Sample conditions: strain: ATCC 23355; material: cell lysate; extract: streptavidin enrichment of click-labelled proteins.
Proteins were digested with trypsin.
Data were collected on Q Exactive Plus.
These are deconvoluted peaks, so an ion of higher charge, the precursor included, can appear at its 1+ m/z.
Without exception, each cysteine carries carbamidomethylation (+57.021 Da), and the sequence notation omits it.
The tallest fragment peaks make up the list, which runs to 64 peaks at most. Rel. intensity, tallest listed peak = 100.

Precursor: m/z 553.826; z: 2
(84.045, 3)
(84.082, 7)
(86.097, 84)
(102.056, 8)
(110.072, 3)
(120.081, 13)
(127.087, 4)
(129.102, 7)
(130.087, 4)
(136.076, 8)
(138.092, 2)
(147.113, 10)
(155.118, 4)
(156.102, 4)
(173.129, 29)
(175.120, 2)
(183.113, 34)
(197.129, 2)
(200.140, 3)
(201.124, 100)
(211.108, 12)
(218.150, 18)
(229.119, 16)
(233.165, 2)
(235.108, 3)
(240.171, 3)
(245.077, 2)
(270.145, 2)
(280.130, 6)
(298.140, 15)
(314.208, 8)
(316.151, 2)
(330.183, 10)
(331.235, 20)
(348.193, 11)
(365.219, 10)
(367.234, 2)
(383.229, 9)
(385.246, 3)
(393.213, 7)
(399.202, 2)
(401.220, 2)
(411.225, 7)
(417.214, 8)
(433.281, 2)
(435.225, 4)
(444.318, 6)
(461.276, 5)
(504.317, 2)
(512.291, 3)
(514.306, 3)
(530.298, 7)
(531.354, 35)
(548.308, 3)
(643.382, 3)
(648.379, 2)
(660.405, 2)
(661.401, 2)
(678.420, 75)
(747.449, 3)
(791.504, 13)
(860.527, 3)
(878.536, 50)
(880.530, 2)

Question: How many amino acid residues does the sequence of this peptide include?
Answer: Length: 10 residues.

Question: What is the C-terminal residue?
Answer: Residue: lysine (K).

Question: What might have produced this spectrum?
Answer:
* EVSLFSILAK, probability 0.99

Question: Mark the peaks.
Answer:
84.045 → imm(E-H2O)
84.082 → imm(K-NH3)
86.097 → imm(L/I)
102.056 → a(1)
120.081 → imm(F)
129.102 → y(1)-H2O
130.087 → y(1)-NH3
147.113 → y(1)
200.140 → y(2)-H2O
201.124 → a(2)
211.108 → b(2)-H2O
218.150 → y(2)
229.119 → b(2)
235.108 → internal FS
298.140 → b(3)-H2O
314.208 → y(3)-NH3
316.151 → b(3)
330.183 → internal SLF-H2O
331.235 → y(3)
348.193 → internal SLF
385.246 → internal SILA
411.225 → b(4)-H2O
435.225 → internal SLFS
444.318 → y(4)
461.276 → internal LFSI
531.354 → y(5)
660.405 → y(6)-H2O
678.420 → y(6)
791.504 → y(7)
860.527 → y(8)-H2O
878.536 → y(8)

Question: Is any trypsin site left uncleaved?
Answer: There are none.

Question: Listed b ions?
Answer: b2 and b3.

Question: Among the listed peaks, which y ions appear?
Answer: y1, y2, y3, y4, y5, y6, y7 and y8.